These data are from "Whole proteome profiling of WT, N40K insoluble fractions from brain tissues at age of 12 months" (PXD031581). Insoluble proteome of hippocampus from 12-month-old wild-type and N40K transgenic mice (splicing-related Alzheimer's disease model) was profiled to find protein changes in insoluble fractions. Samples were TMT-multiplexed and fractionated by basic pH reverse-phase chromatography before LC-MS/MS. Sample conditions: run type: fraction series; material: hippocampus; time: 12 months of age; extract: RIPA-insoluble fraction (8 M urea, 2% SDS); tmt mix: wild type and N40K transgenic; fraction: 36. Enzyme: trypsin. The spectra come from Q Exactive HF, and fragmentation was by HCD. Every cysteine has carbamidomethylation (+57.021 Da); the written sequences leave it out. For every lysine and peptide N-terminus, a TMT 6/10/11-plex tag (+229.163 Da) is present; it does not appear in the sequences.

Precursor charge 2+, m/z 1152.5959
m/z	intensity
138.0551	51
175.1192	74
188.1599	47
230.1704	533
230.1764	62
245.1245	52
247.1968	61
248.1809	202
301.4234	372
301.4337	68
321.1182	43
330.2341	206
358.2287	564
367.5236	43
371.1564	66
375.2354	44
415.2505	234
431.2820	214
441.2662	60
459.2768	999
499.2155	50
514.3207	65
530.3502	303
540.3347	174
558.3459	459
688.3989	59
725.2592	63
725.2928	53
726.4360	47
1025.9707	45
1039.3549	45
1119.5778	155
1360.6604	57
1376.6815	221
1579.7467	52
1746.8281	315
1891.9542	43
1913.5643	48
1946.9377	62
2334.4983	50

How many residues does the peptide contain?
19 residues long.

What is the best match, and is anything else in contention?
- QTVPASDQEMNSVLAELSR (prob. 99%)

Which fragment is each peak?
175.1192 y1
230.1704 whole tag
245.1245 y2-NH3
330.2341 a1
358.2287 b1
371.1564 internal PASD
375.2354 y3
431.2820 a2
441.2662 b2-H2O
459.2768 b2
499.2155 internal PASDQ
530.3502 a3
540.3347 b3-H2O
558.3459 b3
688.3989 y6
726.4360 b5
1119.5778 y10
1376.6815 y12
1746.8281 y16
1946.9377 y18

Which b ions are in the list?
b1, b2, b3 and b5.